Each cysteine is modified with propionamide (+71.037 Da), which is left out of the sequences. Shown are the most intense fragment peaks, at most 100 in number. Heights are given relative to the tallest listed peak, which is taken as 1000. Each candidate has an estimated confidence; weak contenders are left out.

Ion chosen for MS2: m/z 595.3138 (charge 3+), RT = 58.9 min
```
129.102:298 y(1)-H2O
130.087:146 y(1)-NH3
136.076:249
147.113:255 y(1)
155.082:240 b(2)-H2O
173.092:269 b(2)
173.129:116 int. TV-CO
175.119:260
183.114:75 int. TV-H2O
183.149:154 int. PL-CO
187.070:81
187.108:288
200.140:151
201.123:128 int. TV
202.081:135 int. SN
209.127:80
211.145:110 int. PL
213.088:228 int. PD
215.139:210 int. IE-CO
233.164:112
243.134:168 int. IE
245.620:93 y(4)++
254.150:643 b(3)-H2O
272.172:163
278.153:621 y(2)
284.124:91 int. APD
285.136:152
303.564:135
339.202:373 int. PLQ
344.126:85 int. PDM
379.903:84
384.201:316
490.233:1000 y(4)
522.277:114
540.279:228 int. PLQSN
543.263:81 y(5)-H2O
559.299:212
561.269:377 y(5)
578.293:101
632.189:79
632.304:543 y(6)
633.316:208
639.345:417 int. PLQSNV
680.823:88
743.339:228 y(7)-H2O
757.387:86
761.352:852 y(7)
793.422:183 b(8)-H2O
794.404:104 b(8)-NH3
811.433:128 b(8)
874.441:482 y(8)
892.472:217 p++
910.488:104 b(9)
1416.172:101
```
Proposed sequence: ATVPLQSNVIEAAPDMK
Confidence in the match: 99%
Mods: none
Molecular formula: C77H130N20O26S
Monoisotopic mass: 1782.9186 Da
Precursor mass error: +0.6 ppm
Matched intensity: 75%
Cleavages seen: 9 of 16
Protein: DnaJ heat shock protein family (Hsp40) member C13 (DNAJC13, A0AAA9SZH0)
Location: 1012-1028
Species: Bos taurus
Neutral mass: 1782.920 Da
Residues the ladder does not order: A1-T2, V3-N8, P14-D15

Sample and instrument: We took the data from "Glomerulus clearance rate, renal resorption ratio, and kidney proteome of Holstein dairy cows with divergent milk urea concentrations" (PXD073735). This one is from Bos taurus. The sample: strain: German Holstein; material: kidney cortex and medulla; medium: total mixed ration, 15% crude protein. The peptides result from digestion with trypsin. Data were collected on Q Exactive HF.